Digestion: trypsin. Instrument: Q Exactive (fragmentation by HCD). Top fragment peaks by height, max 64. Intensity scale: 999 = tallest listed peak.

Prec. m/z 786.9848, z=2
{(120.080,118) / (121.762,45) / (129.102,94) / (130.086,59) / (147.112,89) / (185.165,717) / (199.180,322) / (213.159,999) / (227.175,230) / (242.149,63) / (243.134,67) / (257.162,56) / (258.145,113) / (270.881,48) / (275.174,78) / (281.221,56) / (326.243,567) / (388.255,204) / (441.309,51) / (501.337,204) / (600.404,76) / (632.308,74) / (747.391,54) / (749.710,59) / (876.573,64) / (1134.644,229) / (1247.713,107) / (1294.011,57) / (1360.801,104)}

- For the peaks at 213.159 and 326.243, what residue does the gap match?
  That is a gap of 113.084, so it matches leucine or isoleucine (L/I) (residue mass 113.084).

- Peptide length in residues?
  Residue count: 13.

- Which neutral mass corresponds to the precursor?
  Using (m/z − 1.00728) × 2, the mass is 1571.955 Da.

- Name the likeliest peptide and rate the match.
  VLLLEEYLVLLQK (0.99)

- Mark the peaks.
  213.159	b2
185.165	a2
326.243	b3
199.180	int. LL-CO
227.175	int. LL
1134.644	y9
501.337	y4
388.255	y3
258.145	y2-NH3
1247.713	y10
1360.801	y11
129.102	y1-H2O
147.112	y1
275.174	y2
600.404	y5
243.134	int. LE
242.149	int. LQ
130.086	y1-NH3
257.162	y2-H2O